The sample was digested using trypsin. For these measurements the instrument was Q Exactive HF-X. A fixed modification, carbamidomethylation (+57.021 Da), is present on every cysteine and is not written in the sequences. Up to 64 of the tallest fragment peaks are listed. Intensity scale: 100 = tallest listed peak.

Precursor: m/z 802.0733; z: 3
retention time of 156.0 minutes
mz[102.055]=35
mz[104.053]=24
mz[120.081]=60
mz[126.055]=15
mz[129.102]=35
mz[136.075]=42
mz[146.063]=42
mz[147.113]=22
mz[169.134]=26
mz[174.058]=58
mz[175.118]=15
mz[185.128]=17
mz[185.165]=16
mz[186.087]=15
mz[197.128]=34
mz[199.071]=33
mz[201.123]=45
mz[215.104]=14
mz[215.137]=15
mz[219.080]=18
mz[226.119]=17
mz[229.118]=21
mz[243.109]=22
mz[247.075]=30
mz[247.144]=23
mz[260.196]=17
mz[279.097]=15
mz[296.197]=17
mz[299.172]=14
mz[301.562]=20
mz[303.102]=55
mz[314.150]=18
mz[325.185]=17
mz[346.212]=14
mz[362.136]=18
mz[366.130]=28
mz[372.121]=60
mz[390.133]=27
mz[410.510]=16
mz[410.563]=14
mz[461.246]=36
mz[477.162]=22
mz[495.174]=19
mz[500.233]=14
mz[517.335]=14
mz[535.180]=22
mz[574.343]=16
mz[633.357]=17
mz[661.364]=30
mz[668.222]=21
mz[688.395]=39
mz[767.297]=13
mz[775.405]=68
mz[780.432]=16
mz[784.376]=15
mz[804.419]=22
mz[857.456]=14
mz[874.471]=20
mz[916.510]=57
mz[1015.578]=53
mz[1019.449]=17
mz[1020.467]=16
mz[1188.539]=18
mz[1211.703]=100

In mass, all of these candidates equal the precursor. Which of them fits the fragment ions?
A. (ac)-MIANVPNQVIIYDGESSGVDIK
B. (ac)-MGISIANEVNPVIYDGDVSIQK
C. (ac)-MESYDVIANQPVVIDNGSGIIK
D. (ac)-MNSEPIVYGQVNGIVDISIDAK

Answer: C

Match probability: 99%
Labelled peaks:
102.055  E immonium
104.053  M immonium
129.102  y1-H2O
136.075  Y immonium
146.063  a1
147.113  y1
174.058  b1
260.196  y2
296.197  int(PVV)
299.172  int(IAN)
303.102  b2
325.185  int(QPV)
362.136  a3
366.130  int(SYD)
372.121  b3-H2O
390.133  b3
495.174  int(ESYD)
517.335  y5
535.180  b4-H2O
668.222  b5
688.395  y7
767.297  b6
916.510  y9
1015.578  y10
1211.703  y12